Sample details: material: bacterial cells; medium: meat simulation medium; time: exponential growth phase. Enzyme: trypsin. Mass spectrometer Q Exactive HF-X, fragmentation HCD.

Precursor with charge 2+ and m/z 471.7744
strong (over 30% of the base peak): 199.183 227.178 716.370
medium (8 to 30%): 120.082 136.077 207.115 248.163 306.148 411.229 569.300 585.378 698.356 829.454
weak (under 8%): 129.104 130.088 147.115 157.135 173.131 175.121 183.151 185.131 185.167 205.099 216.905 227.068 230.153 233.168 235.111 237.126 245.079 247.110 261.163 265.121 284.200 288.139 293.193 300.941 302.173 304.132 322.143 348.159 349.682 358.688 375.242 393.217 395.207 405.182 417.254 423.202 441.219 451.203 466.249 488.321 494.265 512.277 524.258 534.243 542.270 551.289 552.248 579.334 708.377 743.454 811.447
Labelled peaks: 147.115 (y(1)); 248.163 (y(2)); 411.229 (y(3)); 512.277 (y(4)); 569.300 (y(5)); 716.370 (y(6)); 358.688 (y(6)^2+); 829.454 (y(7)); 227.178 (b(2)); 129.104 (y(1)-H2O); 130.088 (y(1)-NH3); 230.153 (y(2)-H2O); 393.217 (y(3)-H2O); 494.265 (y(4)-H2O); 551.289 (y(5)-H2O); 698.356 (y(6)-H2O); 349.682 (y(6)-H2O^2+); 811.447 (y(7)-H2O); 199.183 (a(2)); 205.099 (internal-FG); 233.168 (internal-LF-CO); 237.126 (internal-TY-CO); 247.110 (internal-TY-H2O); 261.163 (internal-LF); 265.121 (internal-TY); 288.139 (internal-FGT-H2O); 304.132 (internal-GTY-H2O); 306.148 (internal-FGT); 322.143 (internal-GTY); 120.082 (imm. F); 136.077 (imm. Y)
Likeliest peptide: ILFGTYTK - near certain, 99%
Formula: C46H71N9O12 | Monoisotopic mass: 941.5222 Da | Mass error: +12.7 ppm | Intensity explained: 79% | Neutral mass: 941.534 Da | Residues whose order the peaks leave open: none